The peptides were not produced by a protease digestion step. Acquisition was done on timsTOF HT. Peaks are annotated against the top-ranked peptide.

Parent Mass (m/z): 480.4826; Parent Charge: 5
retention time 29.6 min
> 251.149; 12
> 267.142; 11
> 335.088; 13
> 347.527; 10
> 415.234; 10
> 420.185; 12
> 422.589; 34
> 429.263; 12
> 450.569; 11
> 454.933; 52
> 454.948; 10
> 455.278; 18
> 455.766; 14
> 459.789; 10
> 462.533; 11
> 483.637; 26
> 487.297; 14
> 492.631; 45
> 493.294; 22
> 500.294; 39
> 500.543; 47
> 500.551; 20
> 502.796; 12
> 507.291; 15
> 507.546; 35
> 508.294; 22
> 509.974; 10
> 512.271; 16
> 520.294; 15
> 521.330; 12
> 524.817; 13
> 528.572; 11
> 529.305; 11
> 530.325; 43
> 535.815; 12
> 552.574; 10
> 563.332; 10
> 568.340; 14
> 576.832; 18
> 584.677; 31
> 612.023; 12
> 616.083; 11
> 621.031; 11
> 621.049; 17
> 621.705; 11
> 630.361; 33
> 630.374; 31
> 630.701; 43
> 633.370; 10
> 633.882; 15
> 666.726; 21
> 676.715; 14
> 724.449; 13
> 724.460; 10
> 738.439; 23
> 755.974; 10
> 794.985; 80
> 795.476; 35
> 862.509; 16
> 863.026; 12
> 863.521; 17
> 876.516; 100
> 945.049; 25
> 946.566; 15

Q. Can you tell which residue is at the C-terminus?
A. Glutamine (Q)

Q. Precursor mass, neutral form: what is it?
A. In daltons, 2397.377, from (m/z − 1.00728) × 5.

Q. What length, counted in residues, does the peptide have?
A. 19 amino acid residues.

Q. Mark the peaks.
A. 455.766: b7 2+; 520.294: b8 2+ +E; 576.832: b9 2+ +L; 633.370: b10 2+ +L; 422.589: b10 3+; 454.933: b11 3+ +P; 738.439: b12 2+ +L; 492.631: b12 3+; 794.985: b13 2+ +I; 530.325: b13 3+; 876.516: b14 2+ +Y; 584.677: b14 3+; 945.049: b15 2+ +H; 630.361: b15 3+; 630.701: b15 3+ M+1

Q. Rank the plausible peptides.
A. (ac)-AEARKRRELLPLIYHHLLQ
Match probability: 90%
Also possible: none found

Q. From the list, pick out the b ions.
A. b7, b8, b9, b10, b11, b12, b13, b14 and b15.

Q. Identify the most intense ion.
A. The peak at m/z 876.516 comes from b14 2+, that is, the first 14 residues (AEARKRRELLPLIY), charge 2+.